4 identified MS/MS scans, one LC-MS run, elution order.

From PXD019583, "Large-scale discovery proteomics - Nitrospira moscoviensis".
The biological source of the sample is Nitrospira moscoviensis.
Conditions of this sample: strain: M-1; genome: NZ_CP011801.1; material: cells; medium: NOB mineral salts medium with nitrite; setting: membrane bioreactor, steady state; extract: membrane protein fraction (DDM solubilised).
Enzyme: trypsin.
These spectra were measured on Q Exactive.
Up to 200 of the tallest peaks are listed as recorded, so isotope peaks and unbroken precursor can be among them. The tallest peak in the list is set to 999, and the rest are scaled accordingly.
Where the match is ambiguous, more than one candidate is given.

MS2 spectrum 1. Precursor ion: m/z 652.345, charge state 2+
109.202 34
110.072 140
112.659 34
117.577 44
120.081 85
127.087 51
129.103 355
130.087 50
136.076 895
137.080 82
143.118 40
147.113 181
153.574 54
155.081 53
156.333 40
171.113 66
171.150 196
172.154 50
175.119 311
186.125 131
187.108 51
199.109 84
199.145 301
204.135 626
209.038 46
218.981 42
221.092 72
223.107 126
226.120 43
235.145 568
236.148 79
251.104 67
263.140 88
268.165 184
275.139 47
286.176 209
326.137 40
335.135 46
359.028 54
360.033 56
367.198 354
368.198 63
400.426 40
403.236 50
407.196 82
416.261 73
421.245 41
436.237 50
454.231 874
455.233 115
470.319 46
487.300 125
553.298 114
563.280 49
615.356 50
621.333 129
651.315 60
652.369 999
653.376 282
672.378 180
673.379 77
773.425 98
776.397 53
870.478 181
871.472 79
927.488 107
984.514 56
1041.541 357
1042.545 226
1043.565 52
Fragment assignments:
y1 +R	175.119
y4 +GAL	416.261
y5 +A	487.300
y6 +Q	615.356
y7 +G	672.378
y8 +T	773.425
y9 +P	870.478
y11 +GG	984.514
y12 +G	1041.541
b2 +VY	263.140
a2	235.145
int(YGGG)	335.135
immonium Y	136.076
immonium Y M+1	137.080
a2 M+1	236.148
y7 M+1	673.379
y12 M+1	1042.545
First choice: VYGGGPTGQAGALR
Estimated confidence: 99%
Alternatives: n/a

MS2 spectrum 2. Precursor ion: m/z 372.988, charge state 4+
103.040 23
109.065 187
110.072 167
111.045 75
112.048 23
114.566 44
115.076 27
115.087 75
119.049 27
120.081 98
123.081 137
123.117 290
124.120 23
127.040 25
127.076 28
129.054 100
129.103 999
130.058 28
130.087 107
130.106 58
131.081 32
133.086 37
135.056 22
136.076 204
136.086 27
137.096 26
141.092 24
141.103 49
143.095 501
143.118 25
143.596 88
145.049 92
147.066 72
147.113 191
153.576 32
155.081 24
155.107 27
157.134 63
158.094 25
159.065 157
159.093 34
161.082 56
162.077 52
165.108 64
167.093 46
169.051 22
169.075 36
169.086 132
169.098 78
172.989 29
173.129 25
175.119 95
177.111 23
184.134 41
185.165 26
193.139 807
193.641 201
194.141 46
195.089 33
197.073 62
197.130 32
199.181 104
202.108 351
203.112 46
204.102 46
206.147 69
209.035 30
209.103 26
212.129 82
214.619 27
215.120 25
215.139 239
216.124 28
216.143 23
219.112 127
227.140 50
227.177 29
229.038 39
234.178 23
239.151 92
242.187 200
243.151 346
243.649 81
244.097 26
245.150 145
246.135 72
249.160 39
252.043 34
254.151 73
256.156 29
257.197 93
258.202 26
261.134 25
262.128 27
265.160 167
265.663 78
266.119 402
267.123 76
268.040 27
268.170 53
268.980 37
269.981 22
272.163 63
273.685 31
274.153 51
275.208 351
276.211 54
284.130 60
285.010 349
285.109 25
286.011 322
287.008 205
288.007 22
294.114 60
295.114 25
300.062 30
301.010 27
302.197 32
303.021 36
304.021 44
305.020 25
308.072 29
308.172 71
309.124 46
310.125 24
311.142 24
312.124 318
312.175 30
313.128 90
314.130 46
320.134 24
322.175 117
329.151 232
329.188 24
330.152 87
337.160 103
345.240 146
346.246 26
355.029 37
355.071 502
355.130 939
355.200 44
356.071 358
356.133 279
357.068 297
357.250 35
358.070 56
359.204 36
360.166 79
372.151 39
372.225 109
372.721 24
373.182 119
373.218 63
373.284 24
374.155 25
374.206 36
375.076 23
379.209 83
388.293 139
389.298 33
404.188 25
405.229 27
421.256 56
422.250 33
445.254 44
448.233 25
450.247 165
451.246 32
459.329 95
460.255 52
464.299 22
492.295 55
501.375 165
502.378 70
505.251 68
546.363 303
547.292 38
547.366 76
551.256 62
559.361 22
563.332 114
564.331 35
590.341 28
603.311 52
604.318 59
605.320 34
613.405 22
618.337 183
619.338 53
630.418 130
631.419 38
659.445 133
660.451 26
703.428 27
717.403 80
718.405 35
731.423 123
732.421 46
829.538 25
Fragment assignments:
y1 +K	147.113
y2 +K	275.208
y3 +I	388.293
y4 +A	459.329
y5 +S	546.363
y5++	273.685
y6 +I	659.445
b2 +IL	227.177
b4 +GH	421.256
b5 +A	492.295
b6 +A	563.332
b8 +PA	731.423
y1-H2O	129.103
y1-NH3	130.087
y2-H2O	257.197
a2	199.181
a5	464.299
a8	703.428
immonium H	110.072
y1-H2O M+1	130.106
y2-H2O M+1	258.202
y2 M+1	276.211
y3 M+1	389.298
y5 M+1	547.366
b6 M+1	564.331
y6 M+1	660.451
b8 M+1	732.421
First choice: ILGHAAPAVISAIKK
Estimated confidence: 90%
Alternatives: n/a

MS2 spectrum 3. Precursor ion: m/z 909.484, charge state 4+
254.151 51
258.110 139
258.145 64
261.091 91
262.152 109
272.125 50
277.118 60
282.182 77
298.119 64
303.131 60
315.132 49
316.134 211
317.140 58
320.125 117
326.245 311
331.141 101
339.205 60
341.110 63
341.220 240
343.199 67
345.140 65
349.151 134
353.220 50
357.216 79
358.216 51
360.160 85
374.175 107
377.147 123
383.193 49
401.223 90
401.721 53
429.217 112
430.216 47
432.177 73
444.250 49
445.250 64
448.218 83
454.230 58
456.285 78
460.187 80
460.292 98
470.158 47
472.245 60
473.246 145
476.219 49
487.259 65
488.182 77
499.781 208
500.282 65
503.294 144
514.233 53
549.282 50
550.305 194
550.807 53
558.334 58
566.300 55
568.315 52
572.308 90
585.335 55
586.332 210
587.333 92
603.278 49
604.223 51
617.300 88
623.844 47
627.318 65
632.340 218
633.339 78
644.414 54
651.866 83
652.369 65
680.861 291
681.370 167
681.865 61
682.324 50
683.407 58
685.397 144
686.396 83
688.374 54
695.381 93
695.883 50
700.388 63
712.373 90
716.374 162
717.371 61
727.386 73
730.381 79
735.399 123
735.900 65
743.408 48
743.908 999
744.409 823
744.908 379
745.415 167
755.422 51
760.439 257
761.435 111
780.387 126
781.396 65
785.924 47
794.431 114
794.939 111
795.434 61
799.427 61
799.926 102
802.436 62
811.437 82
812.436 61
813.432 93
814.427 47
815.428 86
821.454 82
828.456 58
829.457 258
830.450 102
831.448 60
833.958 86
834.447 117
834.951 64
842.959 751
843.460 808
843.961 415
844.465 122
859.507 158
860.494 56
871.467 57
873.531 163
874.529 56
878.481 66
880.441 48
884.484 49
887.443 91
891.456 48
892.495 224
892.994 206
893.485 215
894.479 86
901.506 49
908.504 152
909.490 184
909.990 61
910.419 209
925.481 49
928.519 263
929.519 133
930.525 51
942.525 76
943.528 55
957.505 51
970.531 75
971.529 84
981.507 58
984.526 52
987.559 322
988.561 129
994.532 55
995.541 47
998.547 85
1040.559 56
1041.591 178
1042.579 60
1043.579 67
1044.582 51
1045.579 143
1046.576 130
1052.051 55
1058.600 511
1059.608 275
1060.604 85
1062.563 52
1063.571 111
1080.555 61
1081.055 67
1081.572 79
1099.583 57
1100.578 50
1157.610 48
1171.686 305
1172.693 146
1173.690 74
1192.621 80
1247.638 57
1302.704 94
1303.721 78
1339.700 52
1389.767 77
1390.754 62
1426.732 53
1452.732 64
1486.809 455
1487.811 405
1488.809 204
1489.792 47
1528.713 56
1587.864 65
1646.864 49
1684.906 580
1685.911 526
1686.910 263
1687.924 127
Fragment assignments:
y2 +SR	262.152
y4 +QL	503.294
y5 +E	632.340
y6 +K	760.439
y6+++	254.151
y7 +I	873.531
y8 +N	987.559
y9 +A	1058.600
y10 +I	1171.686
y11++ +M	651.866
y12 +S	1389.767
y12++	695.381
y13 +P	1486.809
y13++	743.908
y14 +T	1587.864
y14++	794.431
y15 +P	1684.906
y15++	842.959
y16++ +V	892.495
y18++ +GF	994.532
y19++ +D	1052.051
y20++ +G	1080.555
b3 +VLL	326.245
b5 +ME	586.332
b6 +V	685.397
b8 +SG	829.457
b9 +V	928.519
b10 +I	1041.591
y6-NH3	743.408
y8-NH3	970.531
y13-NH3++	735.399
y14-NH3++	785.924
y15-H2O++	833.958
y15-NH3++	834.447
y17-NH3++	957.505
b5-H2O	568.315
b8-H2O	811.437
a5	558.334
int(QE)	258.110
int(KE)	258.145
int(ME)	261.091
int(SSQ)	303.131
int(QEG)	315.132
int(PSM)	316.134
int(DGF)	320.125
int(VSGV)	343.199
int(SQE)	345.140
int(SGVI)	357.216
int(LLM)	358.216
int(MEV)	360.160
int(LME)	374.175
int(GDGF)	377.147
int(PTPS)	383.193
int(GFVP)	401.223
int(PSMI)	429.217
int(MIAN)	430.216
int(SSQE)	432.177
int(FVPT)	445.250
int(LMEV)	473.246
int(LLME)	487.259
int(PTPSM)	514.233
int(PTPSMI)	627.318
int(PSM) M+1	317.140
b5 M+1	587.333
y5 M+1	633.339
y11++ M+1	652.369
b6 M+1	686.396
y12++ M+1	695.883
y13-NH3++ M+1	735.900
y13++ M+1	744.409
y13++ M+2	744.908
y13++ M+3	745.415
y14++ M+1	794.939
y14++ M+2	795.434
b8-H2O M+1	812.436
b8-H2O M+2	813.432
y15-NH3++ M+1	834.951
y15++ M+1	843.460
y15++ M+2	843.961
y15++ M+3	844.465
y7 M+1	874.529
y16++ M+1	892.994
b9 M+1	929.519
b9 M+2	930.525
y8-NH3 M+1	971.529
y8 M+1	988.561
y9 M+1	1059.608
y9 M+2	1060.604
y20++ M+1	1081.055
y10 M+1	1172.693
y10 M+2	1173.690
y13 M+1	1487.811
y13 M+2	1488.809
y15 M+1	1685.911
y15 M+2	1686.910
y15 M+3	1687.924
First choice: VLLMEVSGVISSQEGDGFVPTPSMIANIKEQLSR isolated at M+3
Estimated confidence: 98%
Alternatives: n/a

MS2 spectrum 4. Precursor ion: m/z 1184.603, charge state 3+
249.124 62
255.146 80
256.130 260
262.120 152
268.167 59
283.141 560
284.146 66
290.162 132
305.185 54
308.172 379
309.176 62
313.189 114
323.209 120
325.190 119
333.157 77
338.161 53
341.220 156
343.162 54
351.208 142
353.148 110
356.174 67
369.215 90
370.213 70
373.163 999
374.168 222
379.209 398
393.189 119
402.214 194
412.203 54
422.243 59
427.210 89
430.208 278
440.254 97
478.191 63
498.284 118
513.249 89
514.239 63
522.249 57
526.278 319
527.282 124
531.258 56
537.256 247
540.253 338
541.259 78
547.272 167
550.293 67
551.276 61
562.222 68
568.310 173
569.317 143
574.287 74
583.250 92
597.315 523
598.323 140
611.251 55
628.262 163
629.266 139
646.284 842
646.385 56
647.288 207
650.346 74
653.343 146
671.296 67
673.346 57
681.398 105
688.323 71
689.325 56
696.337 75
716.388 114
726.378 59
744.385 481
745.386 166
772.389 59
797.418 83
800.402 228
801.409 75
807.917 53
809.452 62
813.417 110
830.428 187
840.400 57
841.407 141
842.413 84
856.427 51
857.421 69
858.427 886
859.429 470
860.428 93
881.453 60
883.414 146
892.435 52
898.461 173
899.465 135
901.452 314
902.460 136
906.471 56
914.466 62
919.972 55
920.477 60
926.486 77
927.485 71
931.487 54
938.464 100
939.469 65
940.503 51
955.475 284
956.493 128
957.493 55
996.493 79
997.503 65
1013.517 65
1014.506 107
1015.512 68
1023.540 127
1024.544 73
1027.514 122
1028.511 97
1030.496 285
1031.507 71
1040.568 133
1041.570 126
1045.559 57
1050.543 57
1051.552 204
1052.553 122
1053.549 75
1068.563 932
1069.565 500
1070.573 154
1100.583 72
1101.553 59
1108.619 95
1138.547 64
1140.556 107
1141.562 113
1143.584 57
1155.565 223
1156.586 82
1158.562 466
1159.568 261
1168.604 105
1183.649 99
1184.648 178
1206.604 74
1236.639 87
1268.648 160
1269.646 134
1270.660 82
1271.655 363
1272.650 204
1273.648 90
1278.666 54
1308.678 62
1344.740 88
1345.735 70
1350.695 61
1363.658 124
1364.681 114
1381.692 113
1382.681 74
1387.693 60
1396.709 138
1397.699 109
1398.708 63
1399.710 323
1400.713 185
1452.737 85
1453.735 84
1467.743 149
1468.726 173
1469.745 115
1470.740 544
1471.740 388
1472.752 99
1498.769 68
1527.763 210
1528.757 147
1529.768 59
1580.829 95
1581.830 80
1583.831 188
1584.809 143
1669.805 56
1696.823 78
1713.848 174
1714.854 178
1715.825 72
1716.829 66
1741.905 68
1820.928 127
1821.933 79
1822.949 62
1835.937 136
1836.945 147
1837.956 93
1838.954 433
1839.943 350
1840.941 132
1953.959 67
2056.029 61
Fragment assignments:
y2 +W(+31.99)R	393.189
y3 +F	540.253
y4 +I	653.343
y5 +F	800.402
y6 +T	901.452
y7 +E	1030.496
y8 +Q	1158.562
y9 +L	1271.655
y10 +Q	1399.710
y11 +A	1470.740
y12 +I	1583.831
y14 +GT	1741.905
y15 +P	1838.954
y15++	919.972
y16 +D	1953.959
y18++ +FT	1101.553
b3 +GLH	308.172
b4 +A	379.209
b5 +F	526.278
b6 +A	597.315
b7 +F	744.385
b8 +N	858.427
b9 +P	955.475
b10 +I	1068.563
b12 +PA	1236.639
b13 +N	1350.695
b16 +FTD	1713.848
b16++	857.421
y3-H2O	522.249
y3-NH3++	262.120
y8-H2O	1140.556
y10-H2O	1381.692
y11-H2O	1452.737
y15-H2O	1820.928
b3-H2O	290.162
b7-H2O	726.378
b8-NH3	841.407
b9-NH3	938.464
b10-H2O	1050.543
b10-NH3	1051.552
b15-H2O	1580.829
b16-NH3	1696.823
a5	498.284
a6	569.317
a7	716.388
a8	830.428
a9	927.485
a10	1040.568
int(FT)	249.124
int(PGT)	256.130
int(PAN)	283.141
int(IAQ)	313.189
int(NPI)	325.190
int(AFN)	333.157
int(HAF)	356.174
int(PGTI)	369.215
int(NPIP)	422.243
int(HAFA)	427.210
int(AFNP)	430.208
int(PGTIA)	440.254
int(NFTD)	478.191
int(PANFT)	531.258
int(PGTIAQ)	568.310
int(PANFTD)	646.284
int(PAN) M+1	284.146
b3 M+1	309.176
b5 M+1	527.282
y3 M+1	541.259
b6 M+1	598.323
int(PANFTD) M+1	647.288
b7 M+1	745.386
y5 M+1	801.409
b8-NH3 M+1	842.413
b8 M+1	859.429
b8 M+2	860.428
y6 M+1	902.460
y15++ M+1	920.477
b9-NH3 M+1	939.469
y7 M+1	1031.507
a10 M+1	1041.570
b10-NH3 M+1	1052.553
b10-NH3 M+2	1053.549
b10 M+1	1069.565
b10 M+2	1070.573
y8-H2O M+1	1141.562
y8 M+1	1159.568
y9 M+1	1272.650
y9 M+2	1273.648
y10 M+1	1400.713
y11-H2O M+1	1453.735
y11 M+1	1471.740
y11 M+2	1472.752
b15-H2O M+1	1581.830
b16 M+1	1714.854
y15-H2O M+1	1821.933
y15-H2O M+2	1822.949
y15 M+1	1839.943
y15 M+2	1840.941
First choice: GLHAFAFNPIPANFTDPGTIAQLQETFIFW(+31.99)R
Estimated confidence: 90%
Alternatives: n/a